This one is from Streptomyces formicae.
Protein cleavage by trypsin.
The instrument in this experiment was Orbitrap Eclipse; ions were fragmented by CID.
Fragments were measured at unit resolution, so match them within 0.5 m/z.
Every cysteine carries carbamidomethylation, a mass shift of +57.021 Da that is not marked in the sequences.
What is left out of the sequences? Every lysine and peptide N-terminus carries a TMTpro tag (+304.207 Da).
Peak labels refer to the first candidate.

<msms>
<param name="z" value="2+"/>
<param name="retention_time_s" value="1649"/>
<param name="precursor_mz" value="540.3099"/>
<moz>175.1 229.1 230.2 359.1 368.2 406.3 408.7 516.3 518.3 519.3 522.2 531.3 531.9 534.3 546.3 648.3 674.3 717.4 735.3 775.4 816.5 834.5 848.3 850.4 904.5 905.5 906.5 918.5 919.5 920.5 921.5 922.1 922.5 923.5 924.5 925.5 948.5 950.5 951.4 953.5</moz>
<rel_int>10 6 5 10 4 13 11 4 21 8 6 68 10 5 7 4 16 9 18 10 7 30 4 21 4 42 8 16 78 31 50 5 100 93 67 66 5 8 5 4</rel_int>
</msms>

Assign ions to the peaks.
175.1 = y1 +R, 546.3 = y6, 674.3 = y7 +Q, 406.3 = b1 +T, 534.3 = b2 +Q, 648.3 = b4 +GG, 735.3 = b5 +S, 834.5 = b6 +V, 905.5 = b7 +A, 229.1 = y2-NH3, 516.3 = b2-H2O, 717.4 = b5-H2O, 816.5 = b6-H2O, 531.3 = precursor-H2O++, 906.5 = b7 isotope

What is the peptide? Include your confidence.
TQGGSVAR
Conf.: 99%
Competing matches: nothing close

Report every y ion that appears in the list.
y1, y6 and y7.

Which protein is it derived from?
Pyruvate kinase (pyk, A0ABY3WIE9), residues 352 to 359 (shared; other genes: 1).